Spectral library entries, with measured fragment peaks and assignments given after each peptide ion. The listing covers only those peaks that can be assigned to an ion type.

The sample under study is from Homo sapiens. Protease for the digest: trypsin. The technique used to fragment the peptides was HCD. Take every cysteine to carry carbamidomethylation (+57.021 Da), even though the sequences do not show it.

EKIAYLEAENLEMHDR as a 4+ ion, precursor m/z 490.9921
136.076, Intensität 63 imm Y
173.093, Intensität 28 internal EA-CO
175.120, Intensität 33 y1
183.077, Intensität 14 internal EA-H2O
200.140, Intensität 14 internal NL-CO
201.088, Intensität 24 internal EA
215.140, Intensität 10 internal LE-CO
226.083, Intensität 10 internal EN-H2O
228.135, Intensität 9 internal NL
240.135, Intensität 18 b2-H2O
243.135, Intensität 18 internal LE
244.094, Intensität 13 internal EN
258.145, Intensität 13 b2
279.628, Intensität 9 y4²⁺
290.146, Intensität 22 y2
315.131, Intensität 18 internal AEN
335.144, Intensität 9 y5-H2O²⁺
348.193, Intensität 12 internal IAY
353.219, Intensität 13 b3-H2O
371.230, Intensität 9 b3
400.691, Intensität 16 y6²⁺
424.257, Intensität 21 b4-H2O
427.207, Intensität 44 y3
449.197, Intensität 8 y7-NH3²⁺
457.712, Intensität 34 y7²⁺
476.288, Intensität 8 internal KIAY
513.230, Intensität 35 y8-H2O²⁺
522.233, Intensität 24 y8²⁺
540.237, Intensität 10 y4-H2O
557.753, Intensität 63 y9²⁺
558.249, Intensität 100 y4
605.336, Intensität 29 b5
613.269, Intensität 42 y10-H2O²⁺
622.274, Intensität 32 y10²⁺
669.276, Intensität 13 y5-H2O
687.290, Intensität 88 y5
700.405, Intensität 16 b6-H2O
718.415, Intensität 12 b6
800.374, Intensität 35 y6
914.417, Intensität 36 y7
1043.461, Intensität 13 y8
Probability: 99%

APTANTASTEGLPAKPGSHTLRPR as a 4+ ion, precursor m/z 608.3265
102.055, Intensität 3 imm E
141.102, Intensität 12 a2
145.097, Intensität 3 internal TA-CO
169.097, Intensität 11 b2
173.093, Intensität 3 internal TA
199.108, Intensität 3 internal PT
216.098, Intensität 4 internal NT
252.134, Intensität 4 b3-H2O
270.146, Intensität 5 b3
287.136, Intensität 3 internal TAN
297.192, Intensität 4 internal PAK
341.181, Intensität 3 b4
439.590, Intensität 41 y12³⁺
496.298, Intensität 4 y14³⁺
510.789, Intensität 27 y9²⁺
556.274, Intensität 3 b6
574.839, Intensität 5 y10²⁺
590.569, Intensität 15 y23⁴⁺
590.819, Intensität 25 y23⁴⁺ isotope
602.002, Intensität 7 y17³⁺
603.827, Intensität 5 prec-H2O⁴⁺
604.076, Intensität 8 prec-NH3⁴⁺
610.358, Intensität 8 y11²⁺
625.679, Intensität 6 y18³⁺
626.010, Intensität 8 y18³⁺ isotope
650.369, Intensität 4 y12-NH3²⁺
658.881, Intensität 100 y12²⁺
697.376, Intensität 8 y20³⁺
721.055, Intensität 4 y21³⁺
743.933, Intensität 18 y14²⁺
754.738, Intensität 4 y22³⁺
755.071, Intensität 8 y22³⁺ isotope
808.454, Intensität 8 y15²⁺
858.978, Intensität 9 y16²⁺
902.496, Intensität 15 y17²⁺
938.016, Intensität 7 y18²⁺
938.515, Intensität 10 y18²⁺ isotope
983.446, Intensität 3 b11-H2O
988.527, Intensität 3 y19²⁺
1001.452, Intensität 7 b11
Probability: 99%

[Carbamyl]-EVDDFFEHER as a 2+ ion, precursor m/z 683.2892
102.055, Intensität 4 imm E
110.071, Intensität 8 imm H
120.081, Intensität 12 imm F
145.061, Intensität 18 a1
173.056, Intensität 2 b1
175.119, Intensität 18 y1
239.114, Intensität 2 internal EH-CO
244.129, Intensität 100 a2
249.098, Intensität 4 internal EH-H2O
267.109, Intensität 6 internal EH
272.124, Intensität 12 b2
277.117, Intensität 2 internal FE
286.148, Intensität 2 y2-H2O
304.162, Intensität 6 y2
387.151, Intensität 4 b3
424.194, Intensität 9 y3-NH3
441.220, Intensität 20 y3
502.177, Intensität 5 b4
547.733, Intensität 2 y8²⁺
552.251, Intensität 3 y4-H2O
570.262, Intensität 17 y4
717.331, Intensität 24 y5
847.374, Intensität 3 y6-NH3
864.401, Intensität 32 y6
962.402, Intensität 2 y7-NH3
979.427, Intensität 24 y7
1076.434, Intensität 2 y8-H2O
1077.427, Intensität 7 y8-NH3
1094.454, Intensität 50 y8
1193.521, Intensität 2 y9
Probability: 99%